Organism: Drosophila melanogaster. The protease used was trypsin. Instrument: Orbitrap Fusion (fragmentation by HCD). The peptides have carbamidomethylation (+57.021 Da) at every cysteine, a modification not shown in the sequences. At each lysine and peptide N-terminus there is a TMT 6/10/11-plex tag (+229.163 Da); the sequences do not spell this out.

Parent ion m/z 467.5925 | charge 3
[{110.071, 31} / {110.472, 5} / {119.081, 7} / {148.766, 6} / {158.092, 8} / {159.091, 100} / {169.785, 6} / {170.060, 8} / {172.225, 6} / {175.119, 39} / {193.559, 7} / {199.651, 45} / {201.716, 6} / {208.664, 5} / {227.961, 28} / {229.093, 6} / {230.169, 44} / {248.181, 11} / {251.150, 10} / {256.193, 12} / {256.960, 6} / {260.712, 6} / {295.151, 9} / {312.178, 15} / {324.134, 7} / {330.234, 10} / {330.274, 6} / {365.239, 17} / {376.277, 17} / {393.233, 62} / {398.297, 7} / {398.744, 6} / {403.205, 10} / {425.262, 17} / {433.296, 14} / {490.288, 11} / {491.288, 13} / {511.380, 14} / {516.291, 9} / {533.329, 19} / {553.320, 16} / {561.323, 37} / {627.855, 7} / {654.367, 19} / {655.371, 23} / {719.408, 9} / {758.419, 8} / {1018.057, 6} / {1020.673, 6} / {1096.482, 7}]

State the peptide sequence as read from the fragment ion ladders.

The precursor has m/z 467.5925 and charge 3+, which gives a neutral mass of 1399.756 Da.

With water plus a proton (19.018) as the starting point, the y ladder from the C-terminus reads:
y1 175.119: +156.101 = R
y2 312.178: +137.059 = H
y3 425.262: +113.084 = L/I
y4 553.320: +128.058 = Q
y5 654.367: +101.047 = T
From: last y ion; to: whole peptide (MH+); difference: 746.40 = a stretch of undetermined residues

b series, N-terminal end first, starting from the mass of a proton (1.007):
b1 393.233: +392.226 = Y with the terminal +229.16
b2 490.288: +97.055 = P
b3 561.323: +71.035 = A

From b 561.323, y 654.367 and the neutral mass: 186.08 = W

The spectrum matches YPAWTQIHR, whose calculated mass is 1399.756 Da. Telling L from I takes more than these masses.

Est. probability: 0.99
What each peak is:
y1 175.12
y2 312.18
y3 425.26
y4 553.32
y5 654.37
b1 393.23
b2 490.29
b3 561.32
y1-17 158.09
y2-17 295.15
a1 365.24
a3 533.33
int. IH 251.15
imm H 110.07
imm W 159.09
intact tag 230.17